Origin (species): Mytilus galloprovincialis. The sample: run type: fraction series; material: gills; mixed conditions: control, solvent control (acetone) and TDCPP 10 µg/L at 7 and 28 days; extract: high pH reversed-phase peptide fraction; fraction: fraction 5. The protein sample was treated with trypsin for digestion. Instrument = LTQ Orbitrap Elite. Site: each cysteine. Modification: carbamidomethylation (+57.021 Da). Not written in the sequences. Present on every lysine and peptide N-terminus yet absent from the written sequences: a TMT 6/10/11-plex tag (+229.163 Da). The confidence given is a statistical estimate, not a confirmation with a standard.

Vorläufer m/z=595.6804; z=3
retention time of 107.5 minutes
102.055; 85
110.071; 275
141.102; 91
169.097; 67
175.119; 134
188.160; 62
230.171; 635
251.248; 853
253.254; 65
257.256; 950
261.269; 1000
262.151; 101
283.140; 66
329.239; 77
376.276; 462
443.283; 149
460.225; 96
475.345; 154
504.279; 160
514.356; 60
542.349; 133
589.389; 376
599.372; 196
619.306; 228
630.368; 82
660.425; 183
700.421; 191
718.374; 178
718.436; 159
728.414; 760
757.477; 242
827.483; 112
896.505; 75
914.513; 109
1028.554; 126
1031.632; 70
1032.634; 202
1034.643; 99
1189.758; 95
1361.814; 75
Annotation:
102.06 imm E
230.17 intact tag
283.14 int. NPA
329.24 b1
376.28 y1
443.28 b2
475.35 y2
514.36 a3
542.35 b3
589.39 y3
599.37 b4
660.43 y4
700.42 a5
728.41 b5
757.48 y5
827.48 b6
896.51 b7-H2O
914.51 b7
1028.55 b8
Candidate peptides:
1. VNVGEVSNPANVK	99%
Mods: only the fixed ones | Theoretical neutral mass: 1784.0198 Da | Error: -0.2 ppm | Cleavages seen: 12 of 12 | Protein match: Calponin-homology (CH) domain-containing protein (MGAL_10B092334B, A0A8B6CEG0) | Residues: 616-628 | Taxon: Mytilus galloprovincialis | Observed mass: 1784.019 Da | Residues the ladder does not order: none